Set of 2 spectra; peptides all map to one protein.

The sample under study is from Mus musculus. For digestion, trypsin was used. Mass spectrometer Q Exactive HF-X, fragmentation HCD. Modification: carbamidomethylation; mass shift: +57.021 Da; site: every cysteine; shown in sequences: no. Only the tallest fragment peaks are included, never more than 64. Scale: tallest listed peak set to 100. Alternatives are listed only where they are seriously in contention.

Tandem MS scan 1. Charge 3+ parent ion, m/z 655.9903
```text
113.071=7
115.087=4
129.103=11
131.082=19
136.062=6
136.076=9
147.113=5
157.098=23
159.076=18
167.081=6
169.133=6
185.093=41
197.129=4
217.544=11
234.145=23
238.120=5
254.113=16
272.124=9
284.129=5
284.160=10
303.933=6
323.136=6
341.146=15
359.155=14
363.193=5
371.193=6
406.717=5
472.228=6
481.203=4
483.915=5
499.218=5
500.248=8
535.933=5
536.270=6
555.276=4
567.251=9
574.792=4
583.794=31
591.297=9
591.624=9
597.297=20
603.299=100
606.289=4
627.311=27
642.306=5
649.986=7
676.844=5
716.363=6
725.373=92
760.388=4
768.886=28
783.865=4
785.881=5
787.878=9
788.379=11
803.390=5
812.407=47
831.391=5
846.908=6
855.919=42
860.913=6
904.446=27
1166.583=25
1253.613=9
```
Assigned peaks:
147.113	y1 +K
234.145	y2 +S
500.248	y4 +HE
406.717	y7²⁺ +SPK
1166.583	y10 +PQE
583.794	y10²⁺
1253.613	y11 +S
627.311	y11²⁺
676.844	y12²⁺ +V
725.373	y13²⁺ +P
768.886	y14²⁺ +S
812.407	y15²⁺ +S
855.919	y16²⁺ +S
904.446	y17²⁺ +P
603.299	y17³⁺
159.076	b2 +GT
129.103	y1-H2O
574.792	y10-H2O²⁺
716.363	y13-H2O²⁺
846.908	y16-H2O²⁺
238.120	b3-H2O
499.218	b6-H2O
131.082	a2
649.986	prec-H2O³⁺
157.098	PS-CO internal
167.081	PS-H2O internal
169.133	PV-CO internal
185.093	PS internal
197.129	PV internal
254.113	PSS-H2O internal
272.124	PSS internal
284.160	SPV internal
359.155	PSSS internal
371.193	SSPV internal
555.276	PSSSPV internal
First choice: GTPSSSPVSPQESPKHESK
Reliability: 0.98

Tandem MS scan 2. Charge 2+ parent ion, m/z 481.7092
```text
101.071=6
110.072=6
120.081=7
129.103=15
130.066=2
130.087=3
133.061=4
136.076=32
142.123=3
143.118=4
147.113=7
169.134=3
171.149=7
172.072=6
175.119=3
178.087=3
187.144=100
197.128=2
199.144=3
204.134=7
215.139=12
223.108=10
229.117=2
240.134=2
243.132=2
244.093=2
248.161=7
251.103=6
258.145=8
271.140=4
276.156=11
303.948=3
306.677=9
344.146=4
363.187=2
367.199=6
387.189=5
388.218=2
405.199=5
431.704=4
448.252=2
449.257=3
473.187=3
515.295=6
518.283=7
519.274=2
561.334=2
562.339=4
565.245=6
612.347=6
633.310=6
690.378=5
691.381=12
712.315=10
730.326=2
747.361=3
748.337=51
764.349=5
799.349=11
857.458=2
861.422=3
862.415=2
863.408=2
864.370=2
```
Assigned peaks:
147.113	y1 +K
248.161	y2 +T
363.187	y3 +D
565.245	y5 +SD
712.315	y6 +F
799.349	y7 +S
251.103	b2 +YS
129.103	y1-H2O
130.087	y1-NH3
223.108	a2
120.081	F immonium
136.076	Y immonium
First choice: YSFSDDTK
Reliability: 0.99
Likely co-fragmented peptide: TIDDLEEK/2 at m/z 481.74, with b2 215.139, y2 276.156, y3 405.199, y4 518.283, y5 633.310, y6 748.337, y7 861.422

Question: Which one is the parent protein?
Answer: Sorbin and SH3 domain-containing protein 1 (Sorbs1, Q62417).

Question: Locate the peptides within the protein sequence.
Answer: GTPSSSPVSPQESPKHESK (50-68), YSFSDDTK (253-260).

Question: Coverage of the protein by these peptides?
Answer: The sequence coverage is 27 of 1290 residues, equal to 2%.